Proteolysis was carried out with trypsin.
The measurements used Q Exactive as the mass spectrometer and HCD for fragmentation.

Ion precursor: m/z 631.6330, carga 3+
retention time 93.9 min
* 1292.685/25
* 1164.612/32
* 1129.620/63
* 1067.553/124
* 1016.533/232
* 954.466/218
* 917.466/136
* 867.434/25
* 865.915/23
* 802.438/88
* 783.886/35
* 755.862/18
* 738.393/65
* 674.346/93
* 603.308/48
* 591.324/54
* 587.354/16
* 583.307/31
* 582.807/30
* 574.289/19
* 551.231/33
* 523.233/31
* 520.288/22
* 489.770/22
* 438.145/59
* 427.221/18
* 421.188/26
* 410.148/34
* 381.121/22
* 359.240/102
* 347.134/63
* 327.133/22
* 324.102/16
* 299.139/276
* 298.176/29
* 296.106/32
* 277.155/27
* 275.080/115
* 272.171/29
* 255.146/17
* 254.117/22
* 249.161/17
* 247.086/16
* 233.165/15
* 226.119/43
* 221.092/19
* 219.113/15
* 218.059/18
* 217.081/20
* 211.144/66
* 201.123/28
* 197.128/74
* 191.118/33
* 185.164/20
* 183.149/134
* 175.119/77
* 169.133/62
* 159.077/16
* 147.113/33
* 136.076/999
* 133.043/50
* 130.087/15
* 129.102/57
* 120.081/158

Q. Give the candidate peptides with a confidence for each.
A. YYGGC(cam)YIVDKAEDLAR
Posterior probability: 0.99

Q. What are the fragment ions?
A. imm. C(cam) 133.043, imm. Y 136.076, y1 175.119, int GC(cam) 218.059, int YG 221.092, int YI-CO 249.161, int GGC(cam) 275.080, int YI 277.155, int C(cam)Y-CO 296.106, a2 299.139, int C(cam)Y 324.102, b2 327.133, y3 359.240, int GC(cam)Y 381.121, int YGGC(cam) 438.145, y5 603.308, y6 674.346, y14++ 783.886, y7 802.438, y8 917.466, y9 1016.533, y10 1129.620, y11 1292.685

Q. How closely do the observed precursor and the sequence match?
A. Theoretical m/z = 631.6331, thus error = -0.1 ppm.